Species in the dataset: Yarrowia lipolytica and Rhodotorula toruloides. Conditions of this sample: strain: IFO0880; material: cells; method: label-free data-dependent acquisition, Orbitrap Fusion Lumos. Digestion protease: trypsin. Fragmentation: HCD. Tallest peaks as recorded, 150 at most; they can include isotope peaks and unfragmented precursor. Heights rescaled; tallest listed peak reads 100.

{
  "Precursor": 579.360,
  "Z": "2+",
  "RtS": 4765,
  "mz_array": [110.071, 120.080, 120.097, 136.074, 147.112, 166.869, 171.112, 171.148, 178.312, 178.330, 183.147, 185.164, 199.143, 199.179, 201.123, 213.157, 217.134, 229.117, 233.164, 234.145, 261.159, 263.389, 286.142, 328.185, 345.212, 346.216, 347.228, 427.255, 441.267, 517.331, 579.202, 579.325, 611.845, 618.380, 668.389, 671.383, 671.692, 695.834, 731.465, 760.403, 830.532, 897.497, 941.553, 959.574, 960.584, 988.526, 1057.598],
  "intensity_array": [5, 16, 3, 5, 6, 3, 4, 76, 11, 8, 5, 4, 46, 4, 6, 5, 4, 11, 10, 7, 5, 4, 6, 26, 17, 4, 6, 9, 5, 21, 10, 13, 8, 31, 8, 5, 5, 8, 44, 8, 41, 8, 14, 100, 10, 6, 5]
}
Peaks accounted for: 959.574 y9; 171.148 a2; 199.143 b2; 731.465 y7; 830.532 y8; 618.380 y6; 328.185 b3; 517.331 y5; 941.553 y9-H2O; 229.117 internal VE; 960.584 y9 M+1; 427.255 b4; 234.145 y2; 147.112 y1; 201.123 internal LS; 347.228 y3; 441.267 internal VEVL; 213.157 internal VL; 185.164 internal VL-CO; 171.112 internal GL
Peptide matches:
1. VVEVLTGLLSK	0.99
Bond coverage: 8 of 10; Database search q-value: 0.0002; Organism: Rhodotorula toruloides; Neutral mass: 1156.705 Da; Residues whose order the peaks leave open: G7-L8